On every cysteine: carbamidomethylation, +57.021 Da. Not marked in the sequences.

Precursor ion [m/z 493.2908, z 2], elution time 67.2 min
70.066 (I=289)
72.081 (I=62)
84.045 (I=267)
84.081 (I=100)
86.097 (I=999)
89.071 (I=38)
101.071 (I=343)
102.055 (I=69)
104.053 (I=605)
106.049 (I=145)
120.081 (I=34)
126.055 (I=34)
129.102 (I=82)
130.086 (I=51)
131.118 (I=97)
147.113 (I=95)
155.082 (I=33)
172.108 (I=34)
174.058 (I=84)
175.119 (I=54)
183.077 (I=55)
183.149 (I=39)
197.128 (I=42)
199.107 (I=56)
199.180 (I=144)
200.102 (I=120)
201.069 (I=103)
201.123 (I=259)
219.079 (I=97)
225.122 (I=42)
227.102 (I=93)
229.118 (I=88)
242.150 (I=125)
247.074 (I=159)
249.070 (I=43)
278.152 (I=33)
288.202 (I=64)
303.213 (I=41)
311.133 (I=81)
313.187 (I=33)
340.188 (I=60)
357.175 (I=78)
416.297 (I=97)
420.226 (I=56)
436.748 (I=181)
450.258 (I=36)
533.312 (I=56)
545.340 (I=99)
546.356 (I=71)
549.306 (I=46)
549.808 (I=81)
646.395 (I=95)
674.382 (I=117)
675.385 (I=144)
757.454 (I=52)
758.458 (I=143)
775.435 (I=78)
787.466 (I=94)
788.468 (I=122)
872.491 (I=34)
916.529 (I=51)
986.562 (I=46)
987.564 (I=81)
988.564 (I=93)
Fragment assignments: 70.066 (immonium P), 84.045 (immonium E-H2O), 84.081 (immonium K-NH3), 86.097 (immonium L/I), 102.055 (immonium E), 104.053 (immonium M), 129.102 (y1-H2O), 130.086 (y1-NH3), 147.113 (y1), 183.149 (a2), 278.152 (y2), 340.188 (b3), 420.226 (y4), 436.748 (y8²⁺), 533.312 (y5), 646.395 (y6), 775.435 (y7), 872.491 (y8)
Ranked matches:
1) LPEIIAAMK | firm
Modified residues: none
Elemental formula: C45H80N10O12S
Precursor mass error: -0.8 ppm
Explained intensity: 44%
Cleavages seen: 7 of 8
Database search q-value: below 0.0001
Observed mass: 984.567 Da
Order taken from the database: none
Likely also present: MDLQAQLEELRK, charge 3, m/z 491.93; its peaks: 247.074 (b2), 303.213 (y2), 416.297 (y3), 545.340 (y4), 674.382 (y5), 787.466 (y6), 986.562 (y8)

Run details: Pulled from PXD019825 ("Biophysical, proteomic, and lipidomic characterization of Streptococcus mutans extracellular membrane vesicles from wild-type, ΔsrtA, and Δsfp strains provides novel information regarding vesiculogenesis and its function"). The biological material was derived from Streptococcus mutans serotype C. Sample conditions: material: cytoplasmic membrane; medium: Terleckyj defined medium; genotype: wild type. Digestion enzyme: trypsin. Instrument = Q Exactive HF.